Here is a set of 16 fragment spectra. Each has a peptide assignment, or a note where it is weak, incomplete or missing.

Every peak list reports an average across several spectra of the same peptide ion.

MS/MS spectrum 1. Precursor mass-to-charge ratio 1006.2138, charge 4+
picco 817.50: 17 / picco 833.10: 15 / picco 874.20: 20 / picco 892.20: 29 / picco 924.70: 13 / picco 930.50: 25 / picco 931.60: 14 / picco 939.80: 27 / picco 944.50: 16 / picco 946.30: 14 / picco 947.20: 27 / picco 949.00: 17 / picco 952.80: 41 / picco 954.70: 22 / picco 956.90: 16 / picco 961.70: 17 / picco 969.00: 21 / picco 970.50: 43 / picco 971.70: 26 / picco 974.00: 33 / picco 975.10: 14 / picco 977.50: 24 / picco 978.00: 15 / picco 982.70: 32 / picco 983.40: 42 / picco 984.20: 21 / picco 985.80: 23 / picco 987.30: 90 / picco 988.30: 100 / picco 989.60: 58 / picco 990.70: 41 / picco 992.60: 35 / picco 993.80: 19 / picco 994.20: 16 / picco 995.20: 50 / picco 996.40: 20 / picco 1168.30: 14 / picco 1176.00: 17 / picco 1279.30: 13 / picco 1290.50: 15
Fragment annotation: 817.50 (y7), 930.50 (y8), 931.60 (y8 13C), 947.20 (b19-H2O++), 987.30 (y9), 989.60 (b10), 990.70 (b10 13C)
Candidates, best first:
* MALGTC[+57.0215]ANGLDVLTM[+15.9949]FAGAGLGSNPC[+57.0215]HQSSGIM[+15.9949]EHSAVK | 30%
* M[+15.9949]ALGTC[+57.0215]ANGLDVLTMFAGAGLGSNPC[+57.0215]HQSSGIM[+15.9949]EHSAVK | 20%
* M[+15.9949]ALGTC[+57.0215]ANGLDVLTM[+15.9949]FAGAGLGSNPC[+57.0215]HQSSGIMEHSAVK | 10%

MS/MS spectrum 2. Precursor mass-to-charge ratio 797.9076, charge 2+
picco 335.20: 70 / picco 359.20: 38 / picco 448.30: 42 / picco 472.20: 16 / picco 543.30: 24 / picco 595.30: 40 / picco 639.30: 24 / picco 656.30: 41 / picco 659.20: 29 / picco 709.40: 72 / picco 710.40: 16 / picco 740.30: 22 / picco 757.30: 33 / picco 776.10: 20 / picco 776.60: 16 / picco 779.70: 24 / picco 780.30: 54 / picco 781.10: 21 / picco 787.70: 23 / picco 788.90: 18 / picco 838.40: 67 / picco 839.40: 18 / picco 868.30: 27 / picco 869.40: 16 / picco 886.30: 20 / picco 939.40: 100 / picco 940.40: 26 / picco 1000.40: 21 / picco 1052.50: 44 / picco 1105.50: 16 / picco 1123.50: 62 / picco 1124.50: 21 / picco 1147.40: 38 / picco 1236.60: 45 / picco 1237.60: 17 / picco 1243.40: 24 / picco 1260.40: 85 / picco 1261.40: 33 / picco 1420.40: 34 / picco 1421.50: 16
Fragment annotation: 335.20 (y2), 359.20 (b3), 448.30 (y3), 472.20 (b4), 543.30 (b5), 595.30 (y4), 639.30 (b6-NH3), 656.30 (b6), 709.40 (y5), 710.40 (y5 13C), 740.30 (b7-NH3), 757.30 (b7), 838.40 (y6), 839.40 (y6 13C), 868.30 (b8-H2O), 886.30 (b8), 939.40 (y7), 940.40 (y7 13C), 1000.40 (b9), 1052.50 (y8), 1105.50 (y9-H2O), 1123.50 (y9), 1124.50 (y9 13C), 1147.40 (b10), 1236.60 (y10), 1237.60 (y10 13C), 1260.40 (b11), 1261.40 (b11 13C)
Candidates, best first:
* NMIIALTENFLC[+57.0215]R | 99%

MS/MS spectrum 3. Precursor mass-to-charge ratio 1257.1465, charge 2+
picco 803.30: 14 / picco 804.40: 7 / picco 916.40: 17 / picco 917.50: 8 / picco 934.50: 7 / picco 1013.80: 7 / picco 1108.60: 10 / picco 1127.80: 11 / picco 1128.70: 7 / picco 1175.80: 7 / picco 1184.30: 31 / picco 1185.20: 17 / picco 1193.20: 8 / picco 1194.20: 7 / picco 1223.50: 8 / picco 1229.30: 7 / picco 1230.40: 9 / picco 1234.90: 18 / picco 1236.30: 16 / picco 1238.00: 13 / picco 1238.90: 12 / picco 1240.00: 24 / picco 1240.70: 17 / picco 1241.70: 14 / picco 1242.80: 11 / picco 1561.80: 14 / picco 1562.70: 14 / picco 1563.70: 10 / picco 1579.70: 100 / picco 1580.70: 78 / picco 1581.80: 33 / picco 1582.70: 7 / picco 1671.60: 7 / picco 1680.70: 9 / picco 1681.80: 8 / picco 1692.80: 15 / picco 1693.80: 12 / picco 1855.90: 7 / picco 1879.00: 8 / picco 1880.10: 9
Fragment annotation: 803.30 (b8-H2O), 804.40 (b8-H2O 13C), 916.40 (b9-H2O), 917.50 (b9-H2O 13C), 934.50 (b9), 1013.80 (y18++), 1108.60 (y9), 1127.80 (b21++), 1184.30 (b22++), 1561.80 (y14-H2O), 1562.70 (y14-H2O 13C), 1579.70 (y14), 1580.70 (y14 13C), 1671.60 (b16), 1692.80 (y15), 1693.80 (y15 13C), 1855.90 (b18), 1879.00 (y17), 1880.10 (y17 13C)
Candidates, best first:
* MAATLFGEIPSSTVHEALHNFLK | 90%

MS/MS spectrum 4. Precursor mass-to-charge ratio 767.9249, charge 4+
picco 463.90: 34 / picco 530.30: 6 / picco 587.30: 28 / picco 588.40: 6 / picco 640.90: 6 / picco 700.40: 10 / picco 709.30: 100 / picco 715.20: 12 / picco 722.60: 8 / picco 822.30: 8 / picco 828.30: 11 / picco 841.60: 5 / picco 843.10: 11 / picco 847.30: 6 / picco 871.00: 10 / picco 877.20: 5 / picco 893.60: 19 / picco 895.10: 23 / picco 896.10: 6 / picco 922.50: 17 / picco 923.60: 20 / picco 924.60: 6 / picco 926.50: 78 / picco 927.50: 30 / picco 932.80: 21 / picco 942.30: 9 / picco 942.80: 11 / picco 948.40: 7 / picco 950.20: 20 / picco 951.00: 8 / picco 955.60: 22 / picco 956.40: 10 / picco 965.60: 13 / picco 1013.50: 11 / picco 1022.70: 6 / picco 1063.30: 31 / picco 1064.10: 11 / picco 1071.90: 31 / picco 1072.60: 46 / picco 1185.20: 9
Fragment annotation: 463.90 (y9++), 530.30 (y5), 587.30 (y6), 588.40 (y6 13C), 640.90 (y13++), 700.40 (y7), 722.60 (a7), 877.20 (y25+++), 895.10 (b16++), 923.60 (b17++), 926.50 (y9), 927.50 (y9 13C), 948.40 (y27+++), 1013.50 (b19-H2O++), 1022.70 (b19++), 1063.30 (b20-H2O++), 1071.90 (b20++), 1185.20 (b22++)
Candidates, best first:
* ILDVPVLLTEHYPQGLGPTVPELGAQGVR | 90%

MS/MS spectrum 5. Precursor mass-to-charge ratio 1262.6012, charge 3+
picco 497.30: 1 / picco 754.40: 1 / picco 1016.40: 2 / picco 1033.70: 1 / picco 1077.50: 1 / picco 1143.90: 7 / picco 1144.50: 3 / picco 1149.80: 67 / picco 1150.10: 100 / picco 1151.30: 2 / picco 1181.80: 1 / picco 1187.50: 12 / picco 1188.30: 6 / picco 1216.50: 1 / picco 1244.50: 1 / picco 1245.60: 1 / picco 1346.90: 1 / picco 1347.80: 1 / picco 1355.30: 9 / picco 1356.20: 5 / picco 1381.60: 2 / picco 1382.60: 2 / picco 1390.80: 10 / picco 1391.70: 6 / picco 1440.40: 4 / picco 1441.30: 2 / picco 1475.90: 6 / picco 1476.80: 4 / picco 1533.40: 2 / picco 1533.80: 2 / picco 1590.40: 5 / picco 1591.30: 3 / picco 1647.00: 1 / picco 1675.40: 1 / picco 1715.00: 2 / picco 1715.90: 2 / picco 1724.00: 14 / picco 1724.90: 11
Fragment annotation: 1149.80 (y30+++), 1187.50 (y31+++), 1355.30 (y22++), 1381.60 (y11), 1382.60 (y11 13C), 1390.80 (y23++), 1440.40 (y24++), 1475.90 (y25++), 1590.40 (y27++), 1724.00 (y30++)
Candidates, best first:
* ILIPGINDAVAPVTDEEHELYDHIDFDMEEFAK | 90%

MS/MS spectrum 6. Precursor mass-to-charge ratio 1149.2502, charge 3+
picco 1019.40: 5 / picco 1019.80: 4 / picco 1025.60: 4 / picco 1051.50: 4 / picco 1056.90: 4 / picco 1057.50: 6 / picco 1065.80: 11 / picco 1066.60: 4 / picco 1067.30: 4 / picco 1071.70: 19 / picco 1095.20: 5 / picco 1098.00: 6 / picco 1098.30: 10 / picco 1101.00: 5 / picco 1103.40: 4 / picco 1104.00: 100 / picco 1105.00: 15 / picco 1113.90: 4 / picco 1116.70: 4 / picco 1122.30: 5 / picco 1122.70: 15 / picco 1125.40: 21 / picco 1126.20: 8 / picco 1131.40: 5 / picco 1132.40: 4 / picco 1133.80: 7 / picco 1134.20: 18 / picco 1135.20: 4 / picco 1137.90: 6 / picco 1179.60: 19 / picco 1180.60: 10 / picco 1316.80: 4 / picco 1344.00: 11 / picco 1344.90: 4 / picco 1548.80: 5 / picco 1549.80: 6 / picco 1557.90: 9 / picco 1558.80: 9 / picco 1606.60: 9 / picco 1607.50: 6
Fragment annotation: 1104.00 (y28+++), 1125.40 (b19-H2O++ or b19-NH3++), 1134.20 (b19++), 1179.60 (y10), 1180.60 (y10 13C), 1316.80 (y11), 1344.00 (y22++), 1557.90 (y26++), 1606.60 (y27++)
Candidates, best first:
* HPPENGKPNFLNC[+57.0215]YVSQFHPPQIEIELLK | 60%

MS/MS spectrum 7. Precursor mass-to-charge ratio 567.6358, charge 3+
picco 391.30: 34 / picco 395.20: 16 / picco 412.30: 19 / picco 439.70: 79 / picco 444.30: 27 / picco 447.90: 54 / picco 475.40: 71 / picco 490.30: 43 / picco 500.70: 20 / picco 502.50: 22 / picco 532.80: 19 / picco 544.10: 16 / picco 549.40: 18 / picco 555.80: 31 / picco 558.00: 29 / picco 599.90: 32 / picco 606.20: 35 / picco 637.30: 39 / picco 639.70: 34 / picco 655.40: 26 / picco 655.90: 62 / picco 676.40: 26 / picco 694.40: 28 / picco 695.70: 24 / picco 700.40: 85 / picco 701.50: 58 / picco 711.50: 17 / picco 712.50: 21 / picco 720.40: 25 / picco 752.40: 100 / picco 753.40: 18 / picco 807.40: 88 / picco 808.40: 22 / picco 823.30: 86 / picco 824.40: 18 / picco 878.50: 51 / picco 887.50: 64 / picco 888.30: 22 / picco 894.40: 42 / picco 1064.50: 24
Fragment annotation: 391.30 (b8++), 412.30 (y7++), 439.70 (b9++), 475.40 (b10++), 490.30 (b5), 558.00 (y10++), 606.20 (y11++), 655.90 (b13-H2O++), 700.40 (y13++), 712.50 (b14-H2O++), 752.40 (y6), 753.40 (y6 13C), 823.30 (y7), 824.40 (y7 13C), 878.50 (b9)
Candidates, best first:
* MGLSTPPPPAYESIIK | 90%

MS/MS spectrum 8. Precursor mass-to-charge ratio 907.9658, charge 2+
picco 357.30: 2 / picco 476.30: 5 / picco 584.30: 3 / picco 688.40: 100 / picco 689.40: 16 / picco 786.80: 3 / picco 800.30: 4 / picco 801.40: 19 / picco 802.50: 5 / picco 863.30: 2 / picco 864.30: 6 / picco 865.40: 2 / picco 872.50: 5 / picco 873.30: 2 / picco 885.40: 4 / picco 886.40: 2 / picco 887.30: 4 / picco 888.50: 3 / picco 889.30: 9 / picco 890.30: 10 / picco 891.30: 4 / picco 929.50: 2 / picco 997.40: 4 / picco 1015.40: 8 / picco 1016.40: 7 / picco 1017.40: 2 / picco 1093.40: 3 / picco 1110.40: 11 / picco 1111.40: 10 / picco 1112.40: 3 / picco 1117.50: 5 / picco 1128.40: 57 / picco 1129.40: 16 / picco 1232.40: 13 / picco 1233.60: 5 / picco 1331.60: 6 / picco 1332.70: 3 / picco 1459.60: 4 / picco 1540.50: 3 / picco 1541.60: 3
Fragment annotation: 476.30 (y4), 584.30 (b5), 688.40 (y6), 689.40 (y6 13C), 801.40 (y7), 802.50 (y7 13C), 929.50 (y8), 997.40 (b9-NH3), 1110.40 (b10-NH3), 1117.50 (y10)
Candidates, best first:
* NEIQVNTSQIPDTVTR | 99%

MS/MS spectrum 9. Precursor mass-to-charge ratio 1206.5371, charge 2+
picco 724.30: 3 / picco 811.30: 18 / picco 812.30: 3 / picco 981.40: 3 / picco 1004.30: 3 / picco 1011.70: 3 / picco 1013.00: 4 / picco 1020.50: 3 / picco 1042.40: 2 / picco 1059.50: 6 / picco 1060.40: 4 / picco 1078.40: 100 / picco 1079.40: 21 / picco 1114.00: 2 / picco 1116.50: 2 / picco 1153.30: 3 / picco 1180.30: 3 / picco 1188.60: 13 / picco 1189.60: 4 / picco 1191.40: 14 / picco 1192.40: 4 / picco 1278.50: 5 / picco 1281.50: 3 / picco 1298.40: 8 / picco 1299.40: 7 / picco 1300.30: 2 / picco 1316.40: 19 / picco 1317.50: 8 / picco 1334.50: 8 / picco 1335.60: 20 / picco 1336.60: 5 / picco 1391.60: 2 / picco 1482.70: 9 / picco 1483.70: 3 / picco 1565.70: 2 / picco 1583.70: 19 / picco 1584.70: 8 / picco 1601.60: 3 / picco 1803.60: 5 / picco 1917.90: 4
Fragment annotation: 724.30 (y6), 811.30 (y7 or b7-H2O), 981.40 (y9), 1078.40 (y10), 1079.40 (y10 13C), 1116.50 (b10-H2O), 1191.40 (y11), 1192.40 (y11 13C), 1278.50 (y12), 1316.40 (b12-H2O), 1334.50 (b12), 1335.60 (y13), 1336.60 (y13 13C), 1482.70 (y14), 1483.70 (y14 13C), 1565.70 (y15-H2O), 1583.70 (y15), 1601.60 (b15), 1803.60 (y17), 1917.90 (y18)
Candidates, best first:
* MYSINGYTFGSLPGLSMCAEDR | 99%

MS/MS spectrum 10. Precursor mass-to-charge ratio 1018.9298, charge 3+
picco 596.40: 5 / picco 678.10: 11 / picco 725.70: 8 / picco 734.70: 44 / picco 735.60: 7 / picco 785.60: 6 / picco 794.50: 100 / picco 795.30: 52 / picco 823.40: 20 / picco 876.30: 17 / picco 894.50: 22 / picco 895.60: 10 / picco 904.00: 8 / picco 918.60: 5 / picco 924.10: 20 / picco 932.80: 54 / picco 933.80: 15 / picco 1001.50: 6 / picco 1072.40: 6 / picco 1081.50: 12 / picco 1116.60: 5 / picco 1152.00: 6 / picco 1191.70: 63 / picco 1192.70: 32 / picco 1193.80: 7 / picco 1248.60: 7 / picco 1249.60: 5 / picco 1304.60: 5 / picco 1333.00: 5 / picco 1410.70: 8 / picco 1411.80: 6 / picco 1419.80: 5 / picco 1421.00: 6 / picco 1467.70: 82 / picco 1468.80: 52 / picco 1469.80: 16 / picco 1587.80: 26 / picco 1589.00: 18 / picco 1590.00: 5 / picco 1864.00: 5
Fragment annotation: 596.40 (b10++), 678.10 (b11++), 734.70 (b12++), 785.60 (y14-H2O++), 794.50 (y14++), 918.60 (y8), 932.80 (y16++), 1191.70 (b10), 1192.70 (b10 13C), 1467.70 (b12), 1468.80 (b12 13C), 1587.80 (y14), 1589.00 (y14 13C), 1864.00 (y16)
Candidates, best first:
* IVLFM[+15.9949]VFLLVYLSILLENVGM[+15.9949]ITLIR | 60%

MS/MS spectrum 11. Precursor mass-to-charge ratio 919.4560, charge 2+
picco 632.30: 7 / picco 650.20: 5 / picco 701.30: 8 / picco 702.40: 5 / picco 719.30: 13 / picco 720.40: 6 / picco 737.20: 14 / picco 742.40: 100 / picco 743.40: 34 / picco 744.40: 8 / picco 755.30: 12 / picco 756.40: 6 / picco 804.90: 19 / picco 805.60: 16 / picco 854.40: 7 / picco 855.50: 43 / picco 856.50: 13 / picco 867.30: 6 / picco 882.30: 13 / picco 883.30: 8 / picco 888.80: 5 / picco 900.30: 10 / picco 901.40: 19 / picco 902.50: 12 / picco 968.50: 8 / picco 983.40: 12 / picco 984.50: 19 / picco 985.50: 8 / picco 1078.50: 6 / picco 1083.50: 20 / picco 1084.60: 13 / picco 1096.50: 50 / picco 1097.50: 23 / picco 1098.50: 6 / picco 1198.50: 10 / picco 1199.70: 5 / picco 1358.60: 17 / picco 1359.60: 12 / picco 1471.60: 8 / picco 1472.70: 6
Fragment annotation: 737.20 (b6-H2O), 742.40 (y7), 743.40 (y7 13C), 755.30 (b6), 756.40 (b6 13C), 804.90 (y14++), 854.40 (b7), 855.50 (y8), 856.50 (y8 13C), 983.40 (b8), 984.50 (y9), 985.50 (y9 13C), 1078.50 (b9-H2O), 1083.50 (y10), 1084.60 (y10 13C), 1096.50 (b9), 1097.50 (b9 13C), 1198.50 (y11), 1199.70 (y11 13C), 1358.60 (y12), 1359.60 (y12 13C), 1471.60 (y13), 1472.70 (y13 13C)
Candidates, best first:
* KTHLC[+57.0215]DVEIPGQGPMR | 99%

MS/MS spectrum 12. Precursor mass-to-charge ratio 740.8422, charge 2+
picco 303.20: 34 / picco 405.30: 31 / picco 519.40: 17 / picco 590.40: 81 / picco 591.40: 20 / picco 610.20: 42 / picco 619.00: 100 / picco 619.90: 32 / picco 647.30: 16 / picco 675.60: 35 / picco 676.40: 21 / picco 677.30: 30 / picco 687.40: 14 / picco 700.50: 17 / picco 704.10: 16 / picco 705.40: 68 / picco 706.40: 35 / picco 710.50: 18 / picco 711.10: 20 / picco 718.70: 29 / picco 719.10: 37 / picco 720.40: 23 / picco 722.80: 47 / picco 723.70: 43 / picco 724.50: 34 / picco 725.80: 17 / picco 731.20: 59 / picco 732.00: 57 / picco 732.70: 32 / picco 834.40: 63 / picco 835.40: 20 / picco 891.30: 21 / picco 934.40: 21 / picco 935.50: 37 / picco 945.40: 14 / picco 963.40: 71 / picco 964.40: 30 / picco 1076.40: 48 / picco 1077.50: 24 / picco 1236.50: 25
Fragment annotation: 303.20 (y2), 405.30 (b3), 519.40 (y4), 590.40 (y5), 591.40 (y5 13C), 619.00 (y10++), 647.30 (b5), 675.60 (y11++), 687.40 (y6-H2O), 705.40 (y6), 706.40 (y6 13C), 834.40 (y7), 835.40 (y7 13C), 891.30 (b7), 934.40 (a8), 945.40 (y8-H2O), 963.40 (y8), 964.40 (y8 13C), 1076.40 (y9), 1077.50 (y9 13C), 1236.50 (y10)
Candidates, best first:
* MLC[+57.0215]LEEDASEKR | 99%

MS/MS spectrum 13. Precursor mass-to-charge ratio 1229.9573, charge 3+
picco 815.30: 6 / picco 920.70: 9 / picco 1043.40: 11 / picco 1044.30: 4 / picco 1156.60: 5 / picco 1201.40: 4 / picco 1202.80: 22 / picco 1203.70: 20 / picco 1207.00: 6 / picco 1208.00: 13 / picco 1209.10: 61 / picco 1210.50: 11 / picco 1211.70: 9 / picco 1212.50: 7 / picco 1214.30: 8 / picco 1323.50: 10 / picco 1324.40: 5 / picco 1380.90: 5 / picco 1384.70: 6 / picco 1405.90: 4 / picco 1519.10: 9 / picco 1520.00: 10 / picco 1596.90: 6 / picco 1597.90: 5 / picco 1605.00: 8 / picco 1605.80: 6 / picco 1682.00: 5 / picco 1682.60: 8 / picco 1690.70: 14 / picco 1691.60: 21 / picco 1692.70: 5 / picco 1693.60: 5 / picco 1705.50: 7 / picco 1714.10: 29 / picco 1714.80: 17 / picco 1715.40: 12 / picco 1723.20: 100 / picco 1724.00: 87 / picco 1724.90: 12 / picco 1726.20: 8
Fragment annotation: 815.30 (b7), 920.70 (y17++), 1043.40 (b9), 1044.30 (b9 13C), 1323.50 (y24++), 1380.90 (y25++), 1405.90 (b25++), 1519.10 (y27++), 1605.00 (y29++), 1714.10 (b31-H2O++), 1723.20 (b31++)
Candidates, best first:
* HTIQGDYIDTM[+15.9949]EEIADLVGVRPNLLSLAFTDPK | 90%

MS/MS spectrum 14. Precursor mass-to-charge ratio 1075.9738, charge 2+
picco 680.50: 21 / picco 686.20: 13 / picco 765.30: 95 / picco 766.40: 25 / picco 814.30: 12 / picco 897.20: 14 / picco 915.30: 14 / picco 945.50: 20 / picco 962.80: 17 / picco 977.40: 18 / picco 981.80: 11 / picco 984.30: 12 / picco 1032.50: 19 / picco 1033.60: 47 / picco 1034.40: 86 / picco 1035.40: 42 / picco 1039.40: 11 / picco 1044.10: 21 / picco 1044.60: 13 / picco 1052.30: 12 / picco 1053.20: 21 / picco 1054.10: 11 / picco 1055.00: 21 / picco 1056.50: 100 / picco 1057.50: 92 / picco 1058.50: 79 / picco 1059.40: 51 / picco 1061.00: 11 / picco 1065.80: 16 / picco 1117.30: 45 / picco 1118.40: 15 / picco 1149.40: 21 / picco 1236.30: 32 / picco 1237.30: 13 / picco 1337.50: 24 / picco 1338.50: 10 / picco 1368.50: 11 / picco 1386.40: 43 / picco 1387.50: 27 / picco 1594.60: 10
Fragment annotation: 686.20 (b6), 765.30 (y6), 766.40 (y6 13C), 814.30 (b7), 915.30 (b8), 962.80 (y17++), 977.40 (y8), 1034.40 (y9), 1035.40 (y9 13C), 1149.40 (y10), 1236.30 (y11), 1237.30 (y11 13C), 1337.50 (y12), 1338.50 (y12 13C), 1368.50 (b13-H2O), 1594.60 (y14)
Candidates, best first:
* LLMQAEQTSDGPDPC[+57.0215]DM[+15.9949]VK | 99%

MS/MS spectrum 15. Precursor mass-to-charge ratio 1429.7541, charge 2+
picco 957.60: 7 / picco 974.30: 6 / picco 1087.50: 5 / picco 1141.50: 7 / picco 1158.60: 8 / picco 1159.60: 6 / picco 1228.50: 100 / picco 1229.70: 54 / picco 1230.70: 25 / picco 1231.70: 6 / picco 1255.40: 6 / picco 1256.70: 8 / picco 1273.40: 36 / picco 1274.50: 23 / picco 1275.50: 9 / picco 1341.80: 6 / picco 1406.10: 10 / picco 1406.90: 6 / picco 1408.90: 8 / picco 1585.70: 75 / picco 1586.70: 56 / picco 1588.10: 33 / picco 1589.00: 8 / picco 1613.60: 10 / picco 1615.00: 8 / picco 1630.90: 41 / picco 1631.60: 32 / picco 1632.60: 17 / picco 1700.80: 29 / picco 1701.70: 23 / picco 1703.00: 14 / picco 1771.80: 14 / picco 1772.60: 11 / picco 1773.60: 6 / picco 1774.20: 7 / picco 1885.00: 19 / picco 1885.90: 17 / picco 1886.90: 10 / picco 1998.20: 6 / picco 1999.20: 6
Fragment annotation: 957.60 (b9-NH3), 974.30 (b9), 1087.50 (b10), 1141.50 (b11-NH3), 1158.60 (b11), 1159.60 (b11 13C), 1228.50 (y11), 1229.70 (y11 13C), 1255.40 (b12-H2O), 1256.70 (b12-NH3), 1273.40 (b12), 1274.50 (b12 13C), 1341.80 (y12), 1585.70 (y14), 1586.70 (y14 13C), 1613.60 (b15-NH3), 1630.90 (b15), 1700.80 (y15), 1701.70 (y15 13C), 1771.80 (y16), 1885.00 (y17), 1885.90 (y17 13C), 1998.20 (y18), 1999.20 (y18 13C)
Candidates, best first:
* LQNSGFDVILADPFIPC[+57.0215]GDLLAEILK | 90%

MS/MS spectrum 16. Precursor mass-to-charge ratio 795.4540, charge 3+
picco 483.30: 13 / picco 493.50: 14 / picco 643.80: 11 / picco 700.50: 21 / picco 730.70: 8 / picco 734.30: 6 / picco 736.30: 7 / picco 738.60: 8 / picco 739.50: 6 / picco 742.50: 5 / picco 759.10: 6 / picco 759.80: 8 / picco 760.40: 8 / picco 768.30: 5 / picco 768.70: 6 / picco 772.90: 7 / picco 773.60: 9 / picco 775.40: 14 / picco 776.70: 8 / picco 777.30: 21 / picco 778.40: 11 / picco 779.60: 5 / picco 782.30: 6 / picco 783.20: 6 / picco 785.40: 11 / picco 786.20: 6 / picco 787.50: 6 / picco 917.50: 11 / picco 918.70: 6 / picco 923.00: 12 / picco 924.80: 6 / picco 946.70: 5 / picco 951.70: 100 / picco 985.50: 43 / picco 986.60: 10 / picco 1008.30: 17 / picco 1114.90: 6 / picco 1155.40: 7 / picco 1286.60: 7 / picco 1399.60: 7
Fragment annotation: 483.30 (b5), 493.50 (y9++), 643.80 (b12++), 700.50 (b13++), 772.90 (y14++), 773.60 (y7), 951.70 (y17++), 985.50 (y9), 986.60 (y9 13C), 1008.30 (y18++), 1114.90 (y20++), 1286.60 (b12), 1399.60 (b13)
Candidates, best first:
* GVNVIPFLEFLGLPDSVVDILK | 90%

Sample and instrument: The sample comes from Rattus norvegicus. For these spectra the fragmentation method was CID. Fragments were measured at unit resolution, so match them within 0.5 m/z.